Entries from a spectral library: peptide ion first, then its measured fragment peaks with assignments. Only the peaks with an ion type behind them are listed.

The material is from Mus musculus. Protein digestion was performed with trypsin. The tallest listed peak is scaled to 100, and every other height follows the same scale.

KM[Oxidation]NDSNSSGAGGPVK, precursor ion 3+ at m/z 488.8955
'101.0712' '8' (int GA-CO), '129.0659' '11' (int GA), '129.1023' '36' (y(1)-H2O), '130.0863' '15' (y(1)-NH3), '147.1127' '27' (y(1)),
'157.0601' '8' (int SS-H2O), '169.1334' '14' (int PV-CO), '175.0700' '6' (int SS), '184.0704' '5' (int SN-H2O), '197.1270' '5' (int PV),
'202.0816' '5' (int SN), '212.1024' '7' (int GGP), '212.1402' '5' (b(2)-CH4SO), '343.2338' '19' (y(3)), '388.1561' '18' (b(7)-H2O++),
'397.1602' '8' (b(7)++), '400.2541' '16' (y(4)), '457.2761' '62' (y(5)), '460.1788' '4' (b(9)-H2O++), '505.2064' '15' (b(4)),
'528.3136' '27' (y(6)), '574.2296' '8' (b(5)-H2O), '585.3346' '100' (y(7)), '592.2389' '14' (b(5)), '672.3666' '32' (y(8)),
'689.2500' '6' (b(6)-NH3), '706.2796' '14' (b(6)), '759.4007' '18' (y(9)), '775.3044' '7' (b(7)-H2O)
Chance of being right: 99%

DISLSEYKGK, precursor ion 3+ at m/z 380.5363
'102.0552' '3' (E immonium), '129.1022' '33' (y(1)-H2O), '130.0862' '5' (y(1)-NH3), '136.0756' '12' (Y immonium), '147.1126' '7' (y(1)),
'186.1241' '1' (y(2)-H2O), '189.0863' '2' (int SE-CO), '201.1231' '100' (a(2)), '204.1346' '6' (y(2)), '217.0820' '4' (int SE),
'229.1176' '5' (b(2)), '248.1493' '1' (y(4)++), '288.1560' '1' (a(3)), '292.1653' '8' (int YK), '314.2186' '2' (y(3)-H2O),
'332.2287' '6' (y(3)), '347.1824' '1' (y(6)-H2O++), '356.1864' '5' (y(6)++), '412.7308' '2' (y(7)++), '447.2373' '2' (y(8)-H2O++),
'456.2443' '3' (y(8)++), '495.2927' '9' (y(4)), '606.3278' '2' (y(5)-H2O), '624.3351' '5' (y(5)), '693.3547' '2' (y(6)-H2O),
'711.3660' '36' (y(6))
Chance of being right: 99%

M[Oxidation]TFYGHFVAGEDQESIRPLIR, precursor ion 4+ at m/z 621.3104
'101.0710' '5' (Q immonium), '102.0552' '8' (E immonium), '110.0715' '33' (H immonium), '120.0808' '64' (F immonium), '129.0660' '8' (int AG),
'136.0756' '24' (Y immonium), '159.0767' '3' (int GE-CO), '167.0927' '5' (int GH-CO), '173.1279' '6' (int SI-CO), '175.1188' '26' (y(1)),
'185.0911' '4' (b(2)-CH4SO), '187.0704' '3' (int GE), '195.0881' '9' (int GH), '201.1225' '5' (int SI), '219.1484' '5' (int FV-CO),
'221.0947' '10' (a(2)), '228.1333' '4' (int VAG), '247.1429' '3' (int FV), '249.0890' '9' (b(2)), '342.1561' '7' (int GHF),
'358.1500' '9' (int YGH), '368.1524' '6' (b(6)-H2O++), '377.1533' '6' (b(6)++), '427.7807' '11' (y(7)++), '441.6847' '3' (b(7)-H2O++),
'492.2996' '4' (y(8)++), '498.3377' '10' (y(4)), '505.2204' '9' (int FYGH), '547.8199' '3' (y(9)-NH3++), '556.3330' '30' (y(9)++),
'613.8456' '18' (y(10)++), '622.9988' '11' (y(16)+++), '641.9993' '5' (y(17)+++), '642.3378' '9' (y(17)+++ 13C), '678.3633' '5' (y(11)++),
'689.2999' '3' (b(6)-CH4SO), '696.3601' '12' (y(18)+++), '706.8766' '51' (y(12)++), '742.3959' '100' (y(13)++), '745.3836' '16' (y(19)+++),
'779.0647' '4' (y(20)+++), '779.3959' '6' (y(20)+++ 13C), '791.9301' '58' (y(14)++), '837.5281' '5' (y(7)-NH3), '856.9481' '3' (y(15)-NH3++),
'865.4652' '47' (y(15)++), '933.9920' '5' (y(16)++), '962.5130' '8' (y(17)++)
Chance of being right: 99%

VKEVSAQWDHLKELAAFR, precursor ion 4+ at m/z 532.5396
'101.0714' '33' (Q immonium), '102.0552' '16' (E immonium), '110.0716' '40' (H immonium), '120.0809' '71' (F immonium), '158.0929' '11' (y(1)-NH3),
'159.0912' '48' (W immonium), '175.1189' '48' (y(1)), '211.1436' '61' (b(2)-NH3), '228.1705' '32' (b(2)), '240.1336' '25' (int VSA-H2O),
'258.1434' '10' (int VSA), '272.1619' '14' (b(5)++), '287.1352' '10' (int SAQ), '322.1870' '25' (y(2)), '357.2134' '28' (b(3)),
'385.2077' '15' (int ELAA), '393.2236' '66' (y(3)), '439.1702' '14' (int WDH), '464.2618' '100' (y(4)), '542.8171' '58' (y(9)++),
'577.3458' '49' (y(5)), '591.3196' '11' (y(10)-H2O++), '600.3279' '30' (y(10)++), '676.6901' '13' (y(17)+++), '684.8611' '20' (y(11)-NH3++),
'693.3704' '80' (y(11)++), '706.3893' '67' (y(6)), '748.3895' '20' (y(12)-H2O++), '748.8886' '63' (y(12)-NH3++), '757.3978' '15' (y(12)++),
'757.8946' '21' (y(12)++ 13C), '792.9162' '29' (y(13)++), '827.9225' '17' (y(14)-NH3++), '834.4850' '62' (y(7)), '836.4347' '97' (y(14)++),
'885.9665' '18' (y(15)++), '947.5678' '33' (y(8)), '950.4905' '14' (y(16)++), '1084.6165' '15' (y(9))
Chance of being right: 99%

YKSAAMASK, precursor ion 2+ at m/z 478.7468
'129.1024' '100' (y(1)-H2O), '130.0861' '5' (y(1)-NH3), '136.0757' '19' (Y immonium), '147.1126' '6' (y(1)), '159.0756' '3' (int SA),
'216.1336' '2' (y(2)-H2O), '230.1130' '7' (int SAA), '234.1441' '8' (y(2)), '275.1388' '5' (b(2)-NH3), '292.1647' '7' (b(2)),
'305.1805' '10' (y(3)), '361.1509' '4' (int SAAM), '397.2146' '6' (y(8)++), '436.2218' '7' (y(4)), '469.7427' '4' (precursor-H2O++),
'507.2589' '8' (y(5)), '578.2895' '7' (y(6)), '647.3155' '5' (y(7)-H2O), '665.3287' '55' (y(7)), '793.4213' '5' (y(8))
Chance of being right: 99%

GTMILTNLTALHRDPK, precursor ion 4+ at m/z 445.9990
'101.1077' '3' (K immonium), '104.0531' '29' (M immonium), '110.0713' '3' (H immonium), '129.1022' '19' (y(1)-H2O), '130.0866' '5' (y(1)-NH3),
'131.0814' '18' (a(2)), '141.0656' '4' (b(2)-H2O), '147.1127' '18' (y(1)), '159.0764' '14' (b(2)), '226.1550' '14' (y(2)-H2O),
'227.1372' '2' (y(2)-NH3), '244.1652' '100' (y(2)), '272.1057' '20' (b(3)-H2O), '290.1156' '7' (b(3)), '311.1714' '5' (int LTN-H2O),
'329.1827' '5' (int LTN), '375.2064' '3' (a(4)), '385.1932' '3' (b(4)-H2O), '403.2016' '5' (b(4)), '409.1936' '4' (int HRD),
'418.7412' '3' (y(7)++), '469.2646' '8' (y(8)++), '498.2773' '4' (b(5)-H2O), '515.2948' '3' (y(4)), '516.2909' '2' (b(5)),
'522.2794' '6' (int LHRD), '525.8089' '4' (y(9)++), '574.3131' '2' (y(10)-NH3++), '582.8260' '6' (y(10)++), '624.8423' '5' (b(12)-H2O++),
'633.3539' '6' (y(11)++), '652.3535' '11' (y(5)), '681.3834' '3' (y(12)-NH3++), '689.8961' '6' (y(12)++), '690.3931' '8' (y(12)++ 13C),
'746.4308' '2' (y(13)++), '765.4382' '5' (y(6)), '836.4751' '6' (y(7)), '937.5220' '6' (y(8))
Chance of being right: 99%